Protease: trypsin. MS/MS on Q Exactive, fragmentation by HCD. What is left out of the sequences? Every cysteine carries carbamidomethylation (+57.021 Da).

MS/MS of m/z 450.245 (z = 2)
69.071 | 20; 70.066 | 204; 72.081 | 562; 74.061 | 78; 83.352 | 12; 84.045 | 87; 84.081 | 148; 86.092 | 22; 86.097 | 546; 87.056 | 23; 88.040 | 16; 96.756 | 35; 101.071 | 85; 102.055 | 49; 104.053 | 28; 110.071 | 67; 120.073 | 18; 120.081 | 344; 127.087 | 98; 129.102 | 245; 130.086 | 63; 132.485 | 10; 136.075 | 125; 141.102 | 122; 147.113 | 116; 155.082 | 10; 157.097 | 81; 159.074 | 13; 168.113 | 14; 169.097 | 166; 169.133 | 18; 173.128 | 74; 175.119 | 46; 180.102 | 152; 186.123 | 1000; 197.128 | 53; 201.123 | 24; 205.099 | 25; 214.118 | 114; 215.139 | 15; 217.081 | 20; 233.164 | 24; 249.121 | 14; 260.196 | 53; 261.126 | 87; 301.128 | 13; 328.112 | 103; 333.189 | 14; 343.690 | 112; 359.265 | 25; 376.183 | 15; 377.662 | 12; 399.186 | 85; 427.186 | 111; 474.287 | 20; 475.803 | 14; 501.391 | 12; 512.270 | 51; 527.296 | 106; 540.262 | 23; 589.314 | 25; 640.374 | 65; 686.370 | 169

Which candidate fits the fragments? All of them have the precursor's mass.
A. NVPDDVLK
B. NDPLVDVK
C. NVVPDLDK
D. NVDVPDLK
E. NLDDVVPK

Selected: A, NVPDDVLK. b and y ions matched to peaks: 8 for A, 1 for B, 4 for C, 5 for D and 1 for E.

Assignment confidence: confident, 99%
Ions assigned:
* 186.123 = a2
* 72.081 = imm(V)
* 86.097 = imm(L/I)
* 129.102 = y1-H2O
* 70.066 = imm(P)
* 686.370 = y6
* 84.081 = imm(K-NH3)
* 147.113 = y1
* 214.118 = b2
* 343.690 = y6^2
* 328.112 = int. PDD
* 130.086 = y1-NH3
* 197.128 = int. VP
* 260.196 = y2
* 589.314 = y5
* 359.265 = y3
* 540.262 = int. PDDVL
* 87.056 = a1
* 474.287 = y4
* 169.133 = int. VP-CO
* 88.040 = imm(D)